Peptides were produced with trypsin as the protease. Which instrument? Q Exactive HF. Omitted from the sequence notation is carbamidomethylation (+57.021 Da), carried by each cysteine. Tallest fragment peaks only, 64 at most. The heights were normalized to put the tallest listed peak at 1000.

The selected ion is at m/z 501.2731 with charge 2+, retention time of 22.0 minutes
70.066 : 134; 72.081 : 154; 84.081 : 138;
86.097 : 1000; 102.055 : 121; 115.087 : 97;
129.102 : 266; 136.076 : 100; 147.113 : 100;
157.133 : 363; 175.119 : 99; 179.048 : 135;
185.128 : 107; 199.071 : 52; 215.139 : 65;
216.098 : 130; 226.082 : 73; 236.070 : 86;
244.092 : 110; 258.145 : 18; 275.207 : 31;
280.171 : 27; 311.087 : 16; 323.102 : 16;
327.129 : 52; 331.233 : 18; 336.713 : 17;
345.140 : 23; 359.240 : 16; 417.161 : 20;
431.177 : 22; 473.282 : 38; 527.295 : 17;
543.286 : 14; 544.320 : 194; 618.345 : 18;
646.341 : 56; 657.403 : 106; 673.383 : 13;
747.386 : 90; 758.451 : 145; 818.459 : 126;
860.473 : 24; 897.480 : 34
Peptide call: NETIANIAR (prob. 99%)
Formula: C41H72N14O15; Precursor error: +1.5 ppm; Backbone bonds with an ion: 6 of 8; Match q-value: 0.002; Residues whose order the peaks leave open: N1-E2, I7-A8
Interpreted peaks:
y1 175.119
y3 359.240
y4 473.282
y5 544.320
y6 657.403
y7 758.451
b2 244.092
b3 345.140
y5-NH3 527.295
b2-H2O 226.082
b3-H2O 327.129
a2 216.098
internal IA-CO 157.133
internal IA 185.128
internal TI 215.139
immonium L/I 86.097
immonium E 102.055